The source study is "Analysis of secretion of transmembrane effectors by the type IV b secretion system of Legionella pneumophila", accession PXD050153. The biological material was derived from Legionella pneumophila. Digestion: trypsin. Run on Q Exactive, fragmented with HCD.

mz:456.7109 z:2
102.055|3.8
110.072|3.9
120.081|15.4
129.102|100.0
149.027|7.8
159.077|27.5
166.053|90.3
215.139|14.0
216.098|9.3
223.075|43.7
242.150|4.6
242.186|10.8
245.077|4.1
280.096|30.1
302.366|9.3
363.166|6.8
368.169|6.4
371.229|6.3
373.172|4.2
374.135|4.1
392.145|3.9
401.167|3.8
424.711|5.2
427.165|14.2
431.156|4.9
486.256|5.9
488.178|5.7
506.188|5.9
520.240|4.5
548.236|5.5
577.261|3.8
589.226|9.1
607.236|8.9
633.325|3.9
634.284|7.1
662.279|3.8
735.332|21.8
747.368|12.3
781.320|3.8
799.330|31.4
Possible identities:
- IKEDFGGM(ox) 99%
PTMs: oxidation on M8
Chemical formula: C39H61N9O14S
Theoretical neutral mass: 911.4059 Da
Matched intensity: 66%
Bond coverage: 7 of 7
From protein: DotC (dotC, A0A128XJK1)
Specificity: one end was not made by the enzyme
Residues the ladder does not order: none
Peak annotations:
102.055|3.8 [immonium E]
110.072|3.9 [?]
120.081|15.4 [immonium F]
129.102|100.0 [?]
149.027|7.8 [?]
159.077|27.5 [y2-CH4SO+]
166.053|90.3 [y1+]
215.139|14.0 [?]
216.098|9.3 [y3-CH4SO+]
223.075|43.7 [y2+]
242.150|4.6 [?]
242.186|10.8 [b2+]
245.077|4.1 [ED internal]
280.096|30.1 [y3+]
302.366|9.3 [?]
363.166|6.8 [y4-CH4SO+]
368.169|6.4 [?]
371.229|6.3 [b3+]
373.172|4.2 [KED internal]
374.135|4.1 [EDF-H2O internal]
392.145|3.9 [EDF internal]
401.167|3.8 [?]
424.711|5.2 [precursor-CH4SO++]
427.165|14.2 [y4+]
431.156|4.9 [?]
486.256|5.9 [b4+]
488.178|5.7 [?]
506.188|5.9 [?]
520.240|4.5 [KEDF internal]
548.236|5.5 [?]
577.261|3.8 [?]
589.226|9.1 [?]
607.236|8.9 [y6-CH4SO+]
633.325|3.9 [b5+]
634.284|7.1 [?]
662.279|3.8 [?]
735.332|21.8 [y7-CH4SO+]
747.368|12.3 [b7+]
781.320|3.8 [y7-H2O+]
799.330|31.4 [y7+]